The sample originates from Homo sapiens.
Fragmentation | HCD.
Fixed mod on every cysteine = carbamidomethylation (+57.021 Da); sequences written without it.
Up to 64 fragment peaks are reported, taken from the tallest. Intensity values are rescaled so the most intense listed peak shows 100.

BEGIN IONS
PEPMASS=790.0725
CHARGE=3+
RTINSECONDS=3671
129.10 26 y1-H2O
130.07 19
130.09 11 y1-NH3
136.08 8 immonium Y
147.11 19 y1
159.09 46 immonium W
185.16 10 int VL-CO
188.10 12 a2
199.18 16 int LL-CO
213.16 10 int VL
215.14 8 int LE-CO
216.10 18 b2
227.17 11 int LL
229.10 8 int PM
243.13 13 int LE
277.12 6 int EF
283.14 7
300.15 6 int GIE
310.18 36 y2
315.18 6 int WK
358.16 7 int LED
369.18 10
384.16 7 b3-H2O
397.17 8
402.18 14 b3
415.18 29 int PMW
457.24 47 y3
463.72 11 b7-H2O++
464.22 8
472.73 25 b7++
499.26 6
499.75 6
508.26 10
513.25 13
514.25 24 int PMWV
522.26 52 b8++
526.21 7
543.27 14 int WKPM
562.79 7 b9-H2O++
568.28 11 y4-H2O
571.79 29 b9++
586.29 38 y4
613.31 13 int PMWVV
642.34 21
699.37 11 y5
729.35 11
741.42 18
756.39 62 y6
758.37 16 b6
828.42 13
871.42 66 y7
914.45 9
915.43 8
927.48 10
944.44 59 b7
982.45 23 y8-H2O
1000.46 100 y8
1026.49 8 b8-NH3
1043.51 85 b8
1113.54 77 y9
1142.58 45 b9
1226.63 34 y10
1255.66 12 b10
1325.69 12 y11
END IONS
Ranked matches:
- NTWKPMWVVLLEDGIEFYK	confident
Modified residues: none
Calculated mass: 2367.1973 Da
Protein match: Pleckstrin (PLEK, P08567)
Organism: Homo sapiens
Order not fixed by the main ion series: N1-T2, K4-M6